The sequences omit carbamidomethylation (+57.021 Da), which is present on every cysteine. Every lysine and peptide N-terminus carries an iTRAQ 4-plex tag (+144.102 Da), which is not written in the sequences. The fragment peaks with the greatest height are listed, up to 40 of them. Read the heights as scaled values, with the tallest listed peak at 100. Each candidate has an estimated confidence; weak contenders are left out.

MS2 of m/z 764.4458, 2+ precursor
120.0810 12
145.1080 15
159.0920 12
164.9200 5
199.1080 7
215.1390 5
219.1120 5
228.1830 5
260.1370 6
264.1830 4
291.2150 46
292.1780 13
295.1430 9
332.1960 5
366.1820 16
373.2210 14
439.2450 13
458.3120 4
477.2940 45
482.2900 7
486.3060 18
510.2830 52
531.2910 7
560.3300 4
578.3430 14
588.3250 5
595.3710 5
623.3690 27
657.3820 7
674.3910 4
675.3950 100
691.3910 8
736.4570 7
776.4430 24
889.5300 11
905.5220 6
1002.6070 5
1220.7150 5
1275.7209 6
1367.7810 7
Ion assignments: none
Best hit: unassigned
Neutral mass: 1526.877 Da

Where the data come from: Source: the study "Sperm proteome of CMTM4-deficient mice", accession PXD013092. The sample was obtained from Mus musculus. Sample conditions: material: sperm; itraq mix: Cmtm4 knockout and wild type. Proteolysis: trypsin. MS used: Q Exactive.